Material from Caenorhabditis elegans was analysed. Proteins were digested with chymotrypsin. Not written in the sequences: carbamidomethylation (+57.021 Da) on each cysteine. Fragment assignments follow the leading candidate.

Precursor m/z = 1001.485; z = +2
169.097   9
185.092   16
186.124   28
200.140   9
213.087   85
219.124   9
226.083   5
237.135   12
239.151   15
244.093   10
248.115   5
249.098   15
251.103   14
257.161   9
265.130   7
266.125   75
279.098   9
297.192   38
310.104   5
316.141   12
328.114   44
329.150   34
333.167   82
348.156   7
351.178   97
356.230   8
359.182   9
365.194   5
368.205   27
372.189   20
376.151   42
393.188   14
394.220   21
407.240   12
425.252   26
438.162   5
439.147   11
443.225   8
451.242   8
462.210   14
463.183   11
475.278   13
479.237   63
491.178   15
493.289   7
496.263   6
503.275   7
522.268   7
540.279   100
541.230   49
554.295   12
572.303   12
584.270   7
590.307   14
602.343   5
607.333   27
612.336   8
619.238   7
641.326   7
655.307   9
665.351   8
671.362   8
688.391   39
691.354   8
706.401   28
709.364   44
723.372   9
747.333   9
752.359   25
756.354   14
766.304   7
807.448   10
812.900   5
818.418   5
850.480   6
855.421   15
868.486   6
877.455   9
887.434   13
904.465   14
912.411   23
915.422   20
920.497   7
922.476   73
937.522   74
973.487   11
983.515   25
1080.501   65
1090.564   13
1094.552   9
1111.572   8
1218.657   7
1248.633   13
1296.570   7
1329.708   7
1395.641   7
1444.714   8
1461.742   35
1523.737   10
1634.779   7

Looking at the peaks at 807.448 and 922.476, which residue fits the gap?
Here the gap is 115.028, a match for aspartate (D) with its residue mass of 115.027.

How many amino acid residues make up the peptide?
It contains 17 residues.

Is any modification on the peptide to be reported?
Nope.

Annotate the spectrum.
| m/z | ion |
|---|---|
| 186.124 | a2 |
| 297.192 | internal-PAK |
| 328.114 | internal-DPD |
| 329.150 | y2 |
| 333.167 | b3-H2O |
| 351.178 | b3 |
| 356.230 | internal-QKV |
| 365.194 | internal-VHQ |
| 372.189 | internal-KQD |
| 376.151 | internal-PDY |
| 394.220 | internal-HQK |
| 425.252 | internal-PAKQ |
| 443.225 | internal-AKQD |
| 451.242 | a4 |
| 462.210 | b4-NH3 |
| 479.237 | b4 |
| 491.178 | internal-DPDY |
| 493.289 | internal-VHQK |
| 540.279 | internal-PAKQD |
| 541.230 | y4 |
| 590.307 | b5-NH3 |
| 607.333 | b5 |
| 665.351 | b12-NH3²⁺ |
| 688.391 | b6-H2O |
| 706.401 | b6 |
| 766.304 | y6-H2O |
| 807.448 | b7 |
| 904.465 | b8-H2O |
| 912.411 | y7 |
| 922.476 | b8 |
| 1080.501 | y9 |
| 1090.564 | b10 |
| 1218.657 | b11 |
| 1296.570 | y11 |
| 1395.641 | y12 |
| 1444.714 | b13-NH3 |
| 1461.742 | b13 |
| 1523.737 | y13 |
| 1634.779 | y14-NH3 |

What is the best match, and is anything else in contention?
NVHQKVTDPAKQDPDYF (99%)

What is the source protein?
Small ribosomal subunit protein uS15m (mrps-15, Q9NAP9), residues 23 to 39.

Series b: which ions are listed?
b3, b4, b5, b6, b7, b8, b10, b11 and b13.